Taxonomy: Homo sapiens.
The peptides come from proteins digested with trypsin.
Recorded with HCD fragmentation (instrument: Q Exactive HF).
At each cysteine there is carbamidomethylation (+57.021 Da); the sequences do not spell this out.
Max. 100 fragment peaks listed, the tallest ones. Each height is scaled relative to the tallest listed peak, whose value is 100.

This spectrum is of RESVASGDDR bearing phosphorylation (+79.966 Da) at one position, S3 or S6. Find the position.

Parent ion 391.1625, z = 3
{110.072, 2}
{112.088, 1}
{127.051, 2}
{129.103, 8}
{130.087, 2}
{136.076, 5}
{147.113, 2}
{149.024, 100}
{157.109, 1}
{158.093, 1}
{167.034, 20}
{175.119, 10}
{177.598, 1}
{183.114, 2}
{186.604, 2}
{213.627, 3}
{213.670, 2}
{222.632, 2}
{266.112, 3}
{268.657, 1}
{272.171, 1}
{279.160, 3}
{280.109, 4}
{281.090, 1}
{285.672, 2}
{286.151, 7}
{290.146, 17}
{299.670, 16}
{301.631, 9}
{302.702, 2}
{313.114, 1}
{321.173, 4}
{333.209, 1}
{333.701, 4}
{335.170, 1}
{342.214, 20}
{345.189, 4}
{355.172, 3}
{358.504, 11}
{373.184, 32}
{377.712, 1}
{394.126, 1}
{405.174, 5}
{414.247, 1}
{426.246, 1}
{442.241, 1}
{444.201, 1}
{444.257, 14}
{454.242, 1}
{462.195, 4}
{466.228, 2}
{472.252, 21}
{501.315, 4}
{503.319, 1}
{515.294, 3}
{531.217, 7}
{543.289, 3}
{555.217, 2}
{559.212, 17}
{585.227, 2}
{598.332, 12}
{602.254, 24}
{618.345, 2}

The fragment evidence, b3 at 373.184, b4 at 472.252 and b5 at 543.289, agrees with S6 but not with S3. Answer: S6 (RESVAS[Phospho]GDDR).

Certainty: 99%
Fragment ions:
* 112.09 = Imm-R-NH3
* 157.11 = y1-H2O
* 158.09 = y1-NH3
* 175.12 = y1
* 266.11 = y5-H3PO4²⁺
* 286.15 = b2
* 290.15 = y2
* 301.63 = y6-H3PO4²⁺
* 335.17 = b7-H3PO4²⁺
* 345.19 = a3
* 355.17 = b3-H2O
* 358.50 = p-H3PO4³⁺
* 373.18 = b3
* 405.17 = y3
* 444.26 = a4
* 454.24 = b4-H2O
* 462.20 = y4
* 472.25 = b4
* 515.29 = a5
* 531.22 = y5-H3PO4
* 543.29 = b5
* 602.25 = y6-H3PO4